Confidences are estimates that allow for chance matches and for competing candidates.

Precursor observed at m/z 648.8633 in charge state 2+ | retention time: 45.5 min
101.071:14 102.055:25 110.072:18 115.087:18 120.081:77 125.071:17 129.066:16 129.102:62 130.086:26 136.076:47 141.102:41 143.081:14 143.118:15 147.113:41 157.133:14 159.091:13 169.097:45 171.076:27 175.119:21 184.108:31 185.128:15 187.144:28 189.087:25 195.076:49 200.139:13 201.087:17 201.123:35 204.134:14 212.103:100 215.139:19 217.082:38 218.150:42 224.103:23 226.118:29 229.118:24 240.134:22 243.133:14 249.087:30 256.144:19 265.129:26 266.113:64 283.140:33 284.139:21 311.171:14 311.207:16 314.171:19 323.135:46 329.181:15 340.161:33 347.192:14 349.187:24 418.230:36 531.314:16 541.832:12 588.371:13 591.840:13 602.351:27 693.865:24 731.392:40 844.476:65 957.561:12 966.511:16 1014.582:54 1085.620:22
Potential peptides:
1. NPAGILEAIAEAK (99%)
Modifications: none
Chemical formula: C57H97N15O19
Explained intensity: 65%
Neutral mass: 1295.712 Da
Residues the ladder does not order: none
Peak annotations: 101.071 int. AG-CO, 102.055 immonium E, 129.066 int. AG, 129.102 y1-H2O, 130.086 y1-NH3, 141.102 int. PA-CO, 147.113 y1, 157.133 int. AI-CO, 169.097 int. PA, 184.108 a2, 185.128 int. AI, 195.076 b2-NH3, 200.139 y2-H2O, 201.087 int. EA, 201.123 y2-NH3, 212.103 b2, 215.139 int. LE-CO, 218.150 y2, 226.118 int. PAG, 243.133 int. LE, 265.129 b3-H2O, 266.113 b3-NH3, 283.140 b3, 314.171 int. LEA, 323.135 b4-NH3, 329.181 y3-H2O, 340.161 b4, 347.192 y3, 418.230 y4, 531.314 y5, 591.840 y12^2+, 602.351 y6, 731.392 y7, 844.476 y8, 957.561 y9, 1014.582 y10, 1085.620 y11

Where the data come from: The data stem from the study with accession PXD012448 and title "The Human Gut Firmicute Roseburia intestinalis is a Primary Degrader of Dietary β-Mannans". The material is from Roseburia intestinalis L1-82. The sample: strain: L1-82; genome: PRJNA30005; medium: YCFA with 0.5% glucose; time: mid-exponential phase. Digestion: trypsin. Instrument and fragmentation method: Q Exactive, HCD.